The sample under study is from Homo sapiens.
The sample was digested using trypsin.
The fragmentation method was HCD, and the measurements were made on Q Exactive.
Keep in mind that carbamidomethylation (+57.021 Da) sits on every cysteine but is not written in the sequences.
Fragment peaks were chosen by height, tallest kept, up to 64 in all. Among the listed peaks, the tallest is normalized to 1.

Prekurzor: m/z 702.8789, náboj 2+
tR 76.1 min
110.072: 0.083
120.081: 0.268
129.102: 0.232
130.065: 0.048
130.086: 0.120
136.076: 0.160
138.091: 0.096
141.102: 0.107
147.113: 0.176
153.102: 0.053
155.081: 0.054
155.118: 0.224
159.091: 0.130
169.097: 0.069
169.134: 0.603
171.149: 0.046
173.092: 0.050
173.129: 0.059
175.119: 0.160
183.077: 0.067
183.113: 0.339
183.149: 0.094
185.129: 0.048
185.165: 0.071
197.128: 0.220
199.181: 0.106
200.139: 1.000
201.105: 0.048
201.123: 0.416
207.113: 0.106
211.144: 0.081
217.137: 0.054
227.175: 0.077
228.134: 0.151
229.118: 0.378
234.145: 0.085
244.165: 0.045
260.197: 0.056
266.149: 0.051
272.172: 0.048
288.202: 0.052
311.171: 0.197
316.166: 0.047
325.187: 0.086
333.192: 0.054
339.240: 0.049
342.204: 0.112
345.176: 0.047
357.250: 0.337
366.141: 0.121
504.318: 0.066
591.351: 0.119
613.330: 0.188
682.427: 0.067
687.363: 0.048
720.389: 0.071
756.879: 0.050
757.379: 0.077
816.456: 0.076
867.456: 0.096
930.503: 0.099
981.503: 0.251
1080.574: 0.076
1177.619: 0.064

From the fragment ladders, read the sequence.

Precursor m/z 702.8789, charge 2+, neutral mass 1403.743 Da.

y-ion ladder, read starting at the C-terminus, from H2O plus a proton (19.018):
y1 147.113: +128.095 = K
y2 260.197: +113.084 = L/I
y3 357.250: +97.053 = P
y4 504.318: +147.068 = F
y5 591.351: +87.033 = S
y6 720.389: +129.038 = E
y7 867.456: +147.067 = F
y8 981.503: +114.047 = N
y9 1080.574: +99.071 = V
y10 1177.619: +97.045 = P
Last y ion to whole peptide (MH+): 227.13 = maybe A + R, or L/I + N, or Q + V; order not shown

b series, N-terminal residue first, counted from a proton (1.007):
b2 228.134: +227.127 = maybe A + R, or L/I + N, or Q + V; order not shown
b3 325.187: +97.053 = P

Together the steps give <gap 227.127>PVNFESFPLK, with each open stretch written as its mass. L is written for L/I.

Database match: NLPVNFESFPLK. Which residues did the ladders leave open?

NL weighs 227.127, for the gap of 227.127.
Whole peptide: calculated 1403.745 Da, measured 1403.743.

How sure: 0.99
Identified fragments: 147.11 y1; 260.20 y2; 357.25 y3; 504.32 y4; 591.35 y5; 720.39 y6; 867.46 y7; 981.50 y8; 1080.57 y9; 1177.62 y10; 228.13 b2; 325.19 b3; 129.10 y1-H2O; 130.09 y1-NH3; 339.24 y3-H2O; 200.14 a2; 311.17 int. PVN; 120.08 Imm-F